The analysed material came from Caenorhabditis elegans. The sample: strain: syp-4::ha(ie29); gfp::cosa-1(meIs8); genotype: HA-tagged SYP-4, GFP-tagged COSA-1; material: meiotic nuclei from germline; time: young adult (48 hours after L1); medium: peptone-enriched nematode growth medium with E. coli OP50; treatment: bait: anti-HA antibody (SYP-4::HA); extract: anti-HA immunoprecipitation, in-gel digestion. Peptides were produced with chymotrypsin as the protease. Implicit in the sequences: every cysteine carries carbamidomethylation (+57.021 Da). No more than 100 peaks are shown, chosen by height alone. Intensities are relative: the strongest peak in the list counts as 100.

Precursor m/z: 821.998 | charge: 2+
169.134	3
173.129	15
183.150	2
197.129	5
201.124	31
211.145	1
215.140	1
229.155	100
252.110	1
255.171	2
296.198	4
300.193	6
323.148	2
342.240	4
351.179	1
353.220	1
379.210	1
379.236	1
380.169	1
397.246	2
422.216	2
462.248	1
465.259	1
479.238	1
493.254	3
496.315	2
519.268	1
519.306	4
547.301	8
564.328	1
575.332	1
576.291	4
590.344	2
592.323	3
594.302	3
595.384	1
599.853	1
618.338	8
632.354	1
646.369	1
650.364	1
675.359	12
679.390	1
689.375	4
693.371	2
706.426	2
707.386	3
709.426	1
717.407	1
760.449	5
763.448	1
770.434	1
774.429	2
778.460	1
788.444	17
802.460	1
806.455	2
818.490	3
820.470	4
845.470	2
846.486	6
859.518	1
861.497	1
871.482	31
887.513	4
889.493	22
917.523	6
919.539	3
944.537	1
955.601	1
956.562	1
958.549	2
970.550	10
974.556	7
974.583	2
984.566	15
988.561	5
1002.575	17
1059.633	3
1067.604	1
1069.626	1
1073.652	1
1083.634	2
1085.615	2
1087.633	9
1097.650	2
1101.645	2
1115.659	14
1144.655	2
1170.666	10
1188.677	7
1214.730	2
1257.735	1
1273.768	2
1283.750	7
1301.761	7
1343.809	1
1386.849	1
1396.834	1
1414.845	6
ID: TVVPVVGGHAGITIIPL (firm)
Modified residues: none; Explained intensity: 50%; Bond coverage: 12 of 16; Protein: Malate dehydrogenase, mitochondrial (mdh-2, O02640); Residues: 196-212; Specificity: one end was not made by the enzyme; Stretches of unproven order: T1-V2, G11-I12, P16-L17
Fragment annotation:
ion	m/z
internal VP-CO	169.134
a2	173.129
internal VP	197.129
b2	201.124
y2-H2O	211.145
internal IT	215.140
y2	229.155
internal GGH	252.110
internal VVP	296.198
b3	300.193
internal GGHA	323.148
y3	342.240
internal VGGH	351.179
internal PVVG	353.220
internal HAGI	379.210
b4-H2O	379.236
b4	397.246
b5	496.315
internal PVVGGH	547.301
b6	595.384
b8	709.426
a9	818.490
b9	846.486
b10	917.523
a12	1059.633
b12-H2O	1069.626
b12	1087.633
b13-H2O	1170.666
b13	1188.677
a14	1273.768
b14-H2O	1283.750
b14	1301.761
y14	1343.809
a15	1386.849
b15-H2O	1396.834
b15	1414.845